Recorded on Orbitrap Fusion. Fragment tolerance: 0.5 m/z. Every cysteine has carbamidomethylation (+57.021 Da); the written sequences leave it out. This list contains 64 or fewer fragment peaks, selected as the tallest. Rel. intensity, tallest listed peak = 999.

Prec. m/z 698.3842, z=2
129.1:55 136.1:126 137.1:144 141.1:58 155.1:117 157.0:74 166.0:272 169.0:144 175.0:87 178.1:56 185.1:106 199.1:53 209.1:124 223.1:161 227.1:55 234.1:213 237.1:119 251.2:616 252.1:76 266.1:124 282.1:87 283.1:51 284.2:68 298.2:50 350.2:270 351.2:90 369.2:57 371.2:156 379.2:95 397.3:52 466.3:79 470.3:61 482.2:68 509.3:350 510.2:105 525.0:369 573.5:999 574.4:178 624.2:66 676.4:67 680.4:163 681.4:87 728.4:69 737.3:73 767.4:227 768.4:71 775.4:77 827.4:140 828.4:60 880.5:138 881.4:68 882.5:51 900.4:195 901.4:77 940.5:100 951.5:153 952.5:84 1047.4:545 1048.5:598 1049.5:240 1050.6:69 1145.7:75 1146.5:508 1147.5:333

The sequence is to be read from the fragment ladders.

The precursor is at m/z 698.3842, its charge is 2+, and its neutral mass is 1394.754 Da.

Take water plus a proton (19.018) as the start and read the y series from the C-terminus:
y 155.1: +136.1 = an unassigned stretch
y 284.2: +129.1 = E
y 371.2: +87.0 = S
y 470.3: +99.1 = V
y 680.4: +210.1 = possibly L/I + P (order not shown)
y 767.4: +87.0 = S
y 880.5: +113.1 = L/I
y 951.5: +71.0 = A
y 1048.5: +97.0 = P
y 1145.7: +97.2 = P
Delta (MH+ - last y): 250.1 = possibly H + L/I, or S + Y (order not shown)

Putting the steps together: {250.1}PPALS{210.1}VSE{136.1}. This is not a full sequence. L = Leu or Ile.

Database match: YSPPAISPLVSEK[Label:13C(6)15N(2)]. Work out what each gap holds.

The gap of 250.1 is YS, calculated 250.095.
The gap of 210.1 is PL, calculated 210.137.
The gap of 136.1 is K[Label:13C(6)15N(2)], calculated 136.109.
Peptide mass: 1394.754 Da (calculated).

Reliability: very strong, 99%
Assigned peaks: y1 +K[Label:13C(6)15N(2)] = 155.1, y2 +E = 284.2, y3 +S = 371.2, y4 +V = 470.3, y6 +PL = 680.4, y7 +S = 767.4, y8 +I = 880.5, y9 +A = 951.5, y10 +P = 1048.5, y10²⁺ = 525.0, y11 +P = 1145.7, y11²⁺ = 573.5, b2 +YS = 251.2, y1-H2O = 137.1, y2-H2O = 266.1, a2 = 223.1, y6 M+1 = 681.4, y7 M+1 = 768.4, y8 M+1 = 881.4, y9 M+1 = 952.5, y10 M+1 = 1049.5